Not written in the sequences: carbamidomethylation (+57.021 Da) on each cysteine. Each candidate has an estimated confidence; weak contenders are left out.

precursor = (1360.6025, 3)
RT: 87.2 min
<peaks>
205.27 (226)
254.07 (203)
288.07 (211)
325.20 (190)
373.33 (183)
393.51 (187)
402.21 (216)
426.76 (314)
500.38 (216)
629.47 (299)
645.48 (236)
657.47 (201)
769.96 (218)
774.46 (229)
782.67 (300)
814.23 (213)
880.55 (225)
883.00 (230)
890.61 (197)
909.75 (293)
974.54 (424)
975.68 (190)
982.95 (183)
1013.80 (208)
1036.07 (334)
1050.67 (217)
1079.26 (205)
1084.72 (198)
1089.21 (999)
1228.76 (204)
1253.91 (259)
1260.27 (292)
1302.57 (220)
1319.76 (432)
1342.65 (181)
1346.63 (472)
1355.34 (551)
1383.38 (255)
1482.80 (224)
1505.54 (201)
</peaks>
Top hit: FGLTVEYPFDQTCCGQPMTN[Deamidated]TGCHQEAAATEALFVK - less likely, 25% or FGLTVEYPFDQTCCGQPMTNTGCHQ[Deamidated]EAAATEALFVK - less likely, 10% or something else - more likely than not, 65%
These differ only in where the modification sits.
Labelled peaks, taking the likeliest candidate: 205.27 is b(2) | 254.07 is y(4)²⁺ | 500.38 is b(5)-H2O | 629.47 is b(6)-H2O | 974.54 is y(18)²⁺ | 1089.21 is y(20)²⁺ | 1253.91 is b(22)²⁺

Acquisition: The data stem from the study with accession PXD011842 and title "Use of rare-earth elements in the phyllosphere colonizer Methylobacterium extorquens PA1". Species sampled: Methylorubrum extorquens PA1. Sample conditions: strain: PA1; material: bacterial cells; setting: in planta (Arabidopsis thaliana phyllosphere). Enzyme used for proteolysis: trypsin. For these measurements the instrument was Orbitrap Fusion and fragmentation was done by HCD. Fragment masses are of low resolution, good to about 0.5 m/z.